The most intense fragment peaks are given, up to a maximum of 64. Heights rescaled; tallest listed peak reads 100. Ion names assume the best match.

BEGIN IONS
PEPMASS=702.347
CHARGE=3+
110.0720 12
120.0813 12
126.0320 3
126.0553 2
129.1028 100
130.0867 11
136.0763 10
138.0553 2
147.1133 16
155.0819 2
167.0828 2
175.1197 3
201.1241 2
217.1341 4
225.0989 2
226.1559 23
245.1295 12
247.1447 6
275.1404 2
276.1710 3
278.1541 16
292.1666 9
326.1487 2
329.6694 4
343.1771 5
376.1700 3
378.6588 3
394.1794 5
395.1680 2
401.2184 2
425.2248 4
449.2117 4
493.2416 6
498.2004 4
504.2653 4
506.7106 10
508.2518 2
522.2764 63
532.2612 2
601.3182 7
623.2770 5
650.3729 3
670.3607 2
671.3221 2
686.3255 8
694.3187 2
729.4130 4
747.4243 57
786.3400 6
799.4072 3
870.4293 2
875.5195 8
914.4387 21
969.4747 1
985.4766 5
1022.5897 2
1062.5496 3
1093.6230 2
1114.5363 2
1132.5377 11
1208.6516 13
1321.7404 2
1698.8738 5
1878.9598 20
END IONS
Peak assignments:
- 147.1133: y1+ +K
- 278.1541: y2+ +M
- 425.2248: y3+ +F
- 522.2764: y4+ +P
- 650.3729: y5+ +K
- 747.4243: y6+ +P
- 875.5195: y7+ +K
- 1022.5897: y8+ +F
- 1093.6230: y9+ +A
- 1208.6516: y10+ +D
- 1321.7404: y11+ +L
- 292.1666: b2+ +KY
- 506.7106: b8++
- 129.1028: y1-H2O+
- 130.0867: y1-NH3+
- 504.2653: y4-H2O+
- 1878.9598: y16-H3PO4+
- 275.1404: b2-NH3+
- 686.3255: b6-H3PO4+
- 799.4072: b7-H3PO4+
- 498.2004: b8-NH3++
- 985.4766: b9-H3PO4+
- 493.2416: b9-H3PO4++
- 1132.5377: b10-H3PO4+
- 217.1341: internal PF-CO
- 225.0989: internal SH
- 226.1559: internal KP
- 245.1295: internal PF
- 276.1710: internal FK
- 326.1487: internal TSH
- 376.1700: internal PFM
- 601.3182: internal PKPFM
- 110.0720: H immonium
- 120.0813: F immonium
- 136.0763: Y immonium
Proposed peptides:
1. KYS(ph)TSHLDAFKPKPFMK: low
2. KYSTS(ph)HLDAFKPKPFMK: very low
3. KYST(ph)SHLDAFKPKPFMK: very low
These differ only in where the modification sits.
Source protein: Uncharacterized protein (A0A913XAP5)
Residues: 870-886
Taxon: Exaiptasia diaphana

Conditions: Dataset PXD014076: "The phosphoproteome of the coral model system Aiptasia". The sample derives from Exaiptasia diaphana. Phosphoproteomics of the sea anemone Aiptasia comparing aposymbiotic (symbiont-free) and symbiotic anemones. Experimental condition: material: whole anemones; extract: TiO2 phosphopeptide enrichment after high pH fractionation. Digestion was done with trypsin. Peaks come from MaxQuant's processed lists, in which most multiply charged fragments are given as 1+.